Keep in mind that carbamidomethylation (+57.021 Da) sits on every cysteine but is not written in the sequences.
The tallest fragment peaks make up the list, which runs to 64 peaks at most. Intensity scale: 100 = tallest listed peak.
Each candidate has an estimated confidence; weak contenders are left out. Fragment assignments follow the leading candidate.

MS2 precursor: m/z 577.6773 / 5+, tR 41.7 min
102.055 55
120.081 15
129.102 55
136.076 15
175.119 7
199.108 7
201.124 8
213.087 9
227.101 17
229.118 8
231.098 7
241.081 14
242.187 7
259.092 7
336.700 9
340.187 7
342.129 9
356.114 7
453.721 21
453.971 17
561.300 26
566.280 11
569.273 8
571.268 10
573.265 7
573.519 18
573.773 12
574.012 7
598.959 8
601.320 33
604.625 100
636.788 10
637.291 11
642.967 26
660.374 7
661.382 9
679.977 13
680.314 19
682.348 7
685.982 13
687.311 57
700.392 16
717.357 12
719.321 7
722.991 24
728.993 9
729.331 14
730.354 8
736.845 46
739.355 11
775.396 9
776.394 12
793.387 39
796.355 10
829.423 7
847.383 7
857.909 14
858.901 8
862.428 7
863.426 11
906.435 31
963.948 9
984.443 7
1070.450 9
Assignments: y1 (175.119), y5 (719.321), y6 (847.383), y7 (984.443), y9^2 (636.788), y10^2 (687.311), y11^2 (736.845), y12^2 (793.387), y13^2 (857.909), y14^2 (906.435), y14^3 (604.625), y15^2 (963.948), y15^3 (642.967), y16^3 (685.982), y17^3 (728.993), b2 (242.187), b5 (601.320), b6 (700.392), b7 (829.423), int. PE-CO (199.108), int. VT (201.124), int. DP (213.087), int. PE (227.101), int. EV (229.118), int. ET (231.098), int. EE-H2O (241.081), int. EE (259.092), int. PEL (340.187), int. EDP (342.129), E immonium (102.055), y9^2 iso1 (637.291), y17^3 iso1 (729.331)
Rank 1: LKETEVEEDPELVTCKHQCQQQR (confidence 0.99)
Modified residues: only the fixed ones; Theoretical neutral mass: 2883.3491 Da; Precursor mass error: +0.4 ppm; Share of listed intensity explained: 60%; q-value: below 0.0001

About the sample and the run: Conditions of this sample: material: tempeh; extract: SDS lysate, S-Trap tryptic peptides. Proteins were proteolysed with trypsin. The peptide ions were fragmented by HCD; the mass spectrometer was Orbitrap Exploris 480.